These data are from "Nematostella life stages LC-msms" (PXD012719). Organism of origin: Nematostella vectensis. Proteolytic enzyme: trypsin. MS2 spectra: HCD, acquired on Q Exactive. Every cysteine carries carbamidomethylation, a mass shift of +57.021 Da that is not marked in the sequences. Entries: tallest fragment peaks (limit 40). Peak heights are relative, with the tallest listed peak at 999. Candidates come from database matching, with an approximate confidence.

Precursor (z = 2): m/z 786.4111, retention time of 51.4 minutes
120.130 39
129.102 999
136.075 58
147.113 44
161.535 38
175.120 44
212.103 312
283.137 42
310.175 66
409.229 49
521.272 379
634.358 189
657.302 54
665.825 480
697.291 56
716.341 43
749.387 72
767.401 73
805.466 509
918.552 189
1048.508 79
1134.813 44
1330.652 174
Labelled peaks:
- y1-H2O, 129.102
- y13++, 665.825
- y4, 521.272
- y5, 634.358
- y13, 1330.652
- y10, 1048.508
- y6, 749.387
- y2, 310.175
- Imm-Y, 136.075
- y13-NH3++, 657.302
- y1, 147.113
Candidate: IKPNAGNGADLPNYK
Estimated probability: 99%
Other possibilities: nothing close
Theoretical neutral mass: 1570.8104 Da
Explained intensity: 64%
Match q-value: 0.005
From protein: Nuclear migration protein nudC (NEMVEDRAFT_v1g161193, A7RPB6)
Position in protein: 144-158
Neutral mass: 1570.808 Da